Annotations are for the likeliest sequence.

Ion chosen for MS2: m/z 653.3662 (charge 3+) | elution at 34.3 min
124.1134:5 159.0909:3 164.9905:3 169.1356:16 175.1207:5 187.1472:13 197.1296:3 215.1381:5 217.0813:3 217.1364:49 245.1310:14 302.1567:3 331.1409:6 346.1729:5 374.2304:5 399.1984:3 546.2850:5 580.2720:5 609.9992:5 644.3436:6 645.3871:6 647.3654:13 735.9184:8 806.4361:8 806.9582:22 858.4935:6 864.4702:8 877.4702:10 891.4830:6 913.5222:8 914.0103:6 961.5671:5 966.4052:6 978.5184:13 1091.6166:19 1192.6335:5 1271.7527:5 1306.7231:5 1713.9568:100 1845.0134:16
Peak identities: 913.52 (y9) | 1271.75 (y12 +MVK) | 735.92 (y14 2+ +AQ) | 806.96 (y16 2+ +AA) | 1713.96 (y17 +T) | 1845.01 (y18 +M) | 245.13 (b2 +IM) | 346.17 (b3 +T) | 914.01 (y18-H2O 2+) | 399.20 (b4-H2O) | 217.14 (a2) | 647.37 (prec-H2O 3+) | 197.13 (internal-PV) | 215.14 (internal-TL) | 331.14 (internal-AQM)
First choice: IMTAAAQMVKPVTLELGGK
Probability: 90%
Modified residues: none
Monoisotopic mass: 1957.0740 Da
Precursor error: +1.4 ppm
Cleavages seen: 6 of 18
Protein match: Betaine aldehyde dehydrogenase (CEY00_Acc18174, A0A2R6QGS0)
Location: 248-266
Precursor neutral mass: 1957.077 Da
Residues the ladder does not order: A6-Q7, M8-K10, P11-K19

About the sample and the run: Organism of origin: Actinidia chinensis. Sample details: material: extracellular vesicles from pollen; treatment: germinated pollen; medium: germination medium (10% sucrose, boric acid, calcium nitrate). The proteins underwent trypsin digestion. Acquired on TripleTOF 6600.